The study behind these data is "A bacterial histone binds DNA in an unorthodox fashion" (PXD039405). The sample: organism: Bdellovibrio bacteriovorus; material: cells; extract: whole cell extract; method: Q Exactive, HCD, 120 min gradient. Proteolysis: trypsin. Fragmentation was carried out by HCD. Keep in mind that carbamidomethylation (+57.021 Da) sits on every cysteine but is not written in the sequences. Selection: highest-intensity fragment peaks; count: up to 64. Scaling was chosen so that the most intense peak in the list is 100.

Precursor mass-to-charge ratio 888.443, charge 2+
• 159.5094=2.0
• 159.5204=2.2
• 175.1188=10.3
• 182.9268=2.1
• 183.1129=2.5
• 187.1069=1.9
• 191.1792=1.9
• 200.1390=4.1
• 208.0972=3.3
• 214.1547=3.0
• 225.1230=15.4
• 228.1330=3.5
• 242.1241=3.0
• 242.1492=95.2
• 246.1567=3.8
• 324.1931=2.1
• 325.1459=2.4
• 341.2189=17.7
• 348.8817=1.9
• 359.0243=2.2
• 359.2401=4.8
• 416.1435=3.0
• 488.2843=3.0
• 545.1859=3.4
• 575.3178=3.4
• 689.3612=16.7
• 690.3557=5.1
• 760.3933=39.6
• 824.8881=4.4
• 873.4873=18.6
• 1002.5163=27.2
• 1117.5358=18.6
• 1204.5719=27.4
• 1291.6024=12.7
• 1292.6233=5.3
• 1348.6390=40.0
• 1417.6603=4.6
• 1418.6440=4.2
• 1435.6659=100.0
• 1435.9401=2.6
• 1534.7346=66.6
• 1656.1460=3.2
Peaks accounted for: y(1) +R 175.1188, y(2) +A 246.1567, y(3) +L 359.2401, y(4) +E 488.2843, y(5) +S 575.3178, y(6) +N 689.3612, y(7) +A 760.3933, y(8) +I 873.4873, y(9) +E 1002.5163, y(10) +D 1117.5358, y(11) +S 1204.5719, y(12) +S 1291.6024, y(13) +G 1348.6390, y(14) +S 1435.6659, y(15) +V 1534.7346, b(2) +IQ 242.1492, b(3) +V 341.2189, b(14) 1417.6603, y(14)-NH3 1418.6440, b(2)-NH3 225.1230, b(3)-NH3 324.1931, a(2) 214.1547, int(VS) 187.1069, int(QV-CO) 200.1390, int(QV) 228.1330
Shortlist:
1. IQVSGSSDEIANSELAR, probability 70%
2. IQVSGSSDEIANSEIAR, probability 25%
Neutral mass: 1774.871 Da